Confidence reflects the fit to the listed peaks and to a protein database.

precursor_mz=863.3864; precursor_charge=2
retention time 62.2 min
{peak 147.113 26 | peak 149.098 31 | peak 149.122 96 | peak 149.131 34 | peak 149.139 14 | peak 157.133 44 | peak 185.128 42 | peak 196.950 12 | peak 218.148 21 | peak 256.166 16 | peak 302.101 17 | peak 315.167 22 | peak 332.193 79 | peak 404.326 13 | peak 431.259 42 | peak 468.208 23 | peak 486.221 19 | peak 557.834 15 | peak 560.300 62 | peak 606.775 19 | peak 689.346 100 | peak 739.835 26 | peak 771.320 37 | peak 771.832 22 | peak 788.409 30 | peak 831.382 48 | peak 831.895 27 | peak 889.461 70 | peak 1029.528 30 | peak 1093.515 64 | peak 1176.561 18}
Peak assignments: 689.346 y_6 | 332.193 y_3 | 889.461 y_8 | 1093.515 y_10 | 560.300 y_5 | 831.382 precursor-CH4SO++ | 157.133 a_2 | 185.128 b_2 | 431.259 y_4 | 771.320 y_14++ | 788.409 y_7 | 147.113 y_1 | 468.208 b_5-H2O | 315.167 y_3-NH3 | 218.148 y_2 | 486.221 b_5 | 256.166 b_3
Leading candidate: ALADDM[Oxidation]GM[Oxidation]TVEEVNAK, 0.99
PTMs: oxidation on M6 and oxidation on M8
Formula: C69H116N18O29S2
Explained intensity: 67%
Bond coverage: 12 of 15
Taxon: Enterocloster hominis
Measured neutral mass: 1724.758 Da

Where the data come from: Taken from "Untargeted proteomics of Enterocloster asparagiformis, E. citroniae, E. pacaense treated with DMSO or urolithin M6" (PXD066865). The sample: material: cell lysate; treatment: vehicle (DMSO); time: 4 h. Digested with trypsin. The measurements were made on Orbitrap Fusion.